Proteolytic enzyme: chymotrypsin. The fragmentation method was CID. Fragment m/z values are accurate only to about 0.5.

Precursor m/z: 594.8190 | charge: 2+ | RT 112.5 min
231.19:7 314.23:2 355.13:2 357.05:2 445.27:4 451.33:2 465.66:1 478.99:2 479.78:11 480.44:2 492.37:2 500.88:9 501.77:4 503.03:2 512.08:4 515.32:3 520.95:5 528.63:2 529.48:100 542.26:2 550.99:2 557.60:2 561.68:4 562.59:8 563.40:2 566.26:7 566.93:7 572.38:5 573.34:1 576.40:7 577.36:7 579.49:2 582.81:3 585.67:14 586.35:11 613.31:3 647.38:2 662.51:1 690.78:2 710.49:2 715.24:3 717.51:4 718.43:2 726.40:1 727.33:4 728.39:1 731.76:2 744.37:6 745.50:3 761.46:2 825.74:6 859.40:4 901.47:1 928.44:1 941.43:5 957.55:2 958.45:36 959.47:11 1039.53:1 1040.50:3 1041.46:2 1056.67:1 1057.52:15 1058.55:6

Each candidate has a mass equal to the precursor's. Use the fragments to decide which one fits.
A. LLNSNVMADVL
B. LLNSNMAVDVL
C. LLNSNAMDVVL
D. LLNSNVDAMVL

Candidate C, LLNSNAMDVVL.

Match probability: 99%
What each peak is:
mz,ion
231.19,y(2)
445.27,y(4)
576.40,y(5)
542.26,b(5)
613.31,b(6)
859.40,b(8)
958.45,b(9)
1057.52,b(10)
727.33,b(7)-NH3
941.43,b(9)-NH3
1040.50,b(10)-NH3
585.67,precursor-H2O(2+)
728.39,b(7)-NH3 13C
959.47,b(9) 13C
1041.46,b(10)-NH3 13C